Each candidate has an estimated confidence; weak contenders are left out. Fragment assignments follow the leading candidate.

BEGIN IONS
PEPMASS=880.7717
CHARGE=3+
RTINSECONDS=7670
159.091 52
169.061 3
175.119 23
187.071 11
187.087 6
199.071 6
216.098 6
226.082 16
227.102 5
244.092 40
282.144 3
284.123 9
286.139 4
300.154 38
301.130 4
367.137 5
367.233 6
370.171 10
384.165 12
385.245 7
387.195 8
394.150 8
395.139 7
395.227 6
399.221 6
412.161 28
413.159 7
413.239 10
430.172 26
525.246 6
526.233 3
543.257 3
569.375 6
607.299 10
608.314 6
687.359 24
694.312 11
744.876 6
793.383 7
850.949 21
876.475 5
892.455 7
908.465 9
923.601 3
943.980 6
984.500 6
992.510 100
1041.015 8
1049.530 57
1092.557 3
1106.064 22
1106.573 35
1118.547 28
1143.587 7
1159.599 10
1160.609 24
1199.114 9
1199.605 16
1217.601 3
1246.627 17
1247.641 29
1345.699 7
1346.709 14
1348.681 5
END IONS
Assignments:
- 175.119: y1 +R
- 387.195: y3 +PD
- 694.312: y6 +SGY
- 793.383: y7 +V
- 892.455: y8 +V
- 1118.547: y10 +PE
- 1217.601: y11 +V
- 687.359: y12^2+ +R
- 744.876: y13^2+ +D
- 850.949: y15^2+ +LV
- 908.465: y16^2+ +D
- 943.980: y17^2+ +A
- 992.510: y18^2+ +P
- 1049.530: y19^2+ +N
- 1106.064: y20^2+ +L
- 1199.114: y21^2+ +W
- 244.092: b2 +EN
- 430.172: b3 +W
- 543.257: b4 +L
- 370.171: y3-NH3
- 1199.605: y11-H2O
- 1041.015: y19-NH3^2+
- 226.082: b2-H2O
- 412.161: b3-H2O
- 525.246: b4-H2O
- 526.233: b4-NH3
- 216.098: a2
- 227.102: internal PE
- 284.123: internal PAD
- 301.130: internal NW
- 399.221: internal ADLV
- 159.091: W immonium
- 1106.573: y20^2+ iso1
Sequence: ENWLNPADLVDRVPEVVSGYPDR
Reliability: confident, 99%
Modified residues: none
Molecular formula: C117H178N32O38
Theoretical neutral mass: 2639.2980 Da
Mass error: -1.8 ppm
Bonds covered: 16 of 22
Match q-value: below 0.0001
Protein: site-specific DNA-methyltransferase (adenine-specific) (SPO1926, Q5LS45)
Position in protein: 867-889
Protein's organism: Ruegeria pomeroyi
Observed mass: 2639.293 Da
Another precursor seems to contribute: EGLIVSPADGIVSMIEK, charge 2, m/z 879.47; its peaks: b2 187.071, b3 300.154, b4 413.239, y11 1159.599, y12 1246.627, y13 1345.699

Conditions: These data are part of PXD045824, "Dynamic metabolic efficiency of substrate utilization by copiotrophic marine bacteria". Species listed for the study: Alteromonas macleodii and Ruegeria pomeroyi DSS-3. Conditions of this sample: strain: DSS-3; material: cells; medium: acetate. Proteolysis: trypsin. The experiment used Orbitrap Fusion as its mass spectrometer.